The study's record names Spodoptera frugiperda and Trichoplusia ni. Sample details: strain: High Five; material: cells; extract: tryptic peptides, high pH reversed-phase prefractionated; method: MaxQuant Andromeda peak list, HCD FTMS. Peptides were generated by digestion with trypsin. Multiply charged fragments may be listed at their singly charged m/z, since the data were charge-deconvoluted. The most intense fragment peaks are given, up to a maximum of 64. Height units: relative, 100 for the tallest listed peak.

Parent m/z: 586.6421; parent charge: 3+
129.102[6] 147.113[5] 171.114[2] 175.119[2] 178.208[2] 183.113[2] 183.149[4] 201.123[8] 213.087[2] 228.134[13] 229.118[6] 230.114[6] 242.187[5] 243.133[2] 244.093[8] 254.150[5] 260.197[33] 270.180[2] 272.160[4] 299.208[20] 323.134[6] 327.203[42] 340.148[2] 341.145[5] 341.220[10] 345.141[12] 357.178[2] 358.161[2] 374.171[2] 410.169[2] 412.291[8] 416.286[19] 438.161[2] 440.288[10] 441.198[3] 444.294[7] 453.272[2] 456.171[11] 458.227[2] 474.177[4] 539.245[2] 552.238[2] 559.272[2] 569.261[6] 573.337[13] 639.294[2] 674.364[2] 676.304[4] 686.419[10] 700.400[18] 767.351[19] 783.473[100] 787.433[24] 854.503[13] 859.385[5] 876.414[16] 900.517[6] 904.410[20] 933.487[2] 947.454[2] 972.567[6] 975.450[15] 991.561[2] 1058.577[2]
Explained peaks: 175.119: y1, 201.123: a2, 229.118: b2, 270.180: internal LVG, 444.294: y4, 453.272: internal PLEL, 573.337: y5, 639.294: b5, 686.419: y6, 767.351: b6, 783.473: y7, 854.503: y8, 876.414: a7, 904.410: b7, 947.454: a8, 975.450: b8, 991.561: y9
Peptide matches:
1) LDHC(+57.02)LQHAPLELVGR (99%)
Formula: C76H124N24O22S
Monoisotopic mass: 1756.9043 Da
Precursor error: +0.1 ppm
Explained intensity: 41%
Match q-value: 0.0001
From protein: Septin-interacting protein 1 isoform X1 (LOC113499150, A0A7E5W442)
Location: 572-586
Protein's organism: Trichoplusia ni
Order not fixed by the main ion series: L1-D2, H3-L5, L12-G14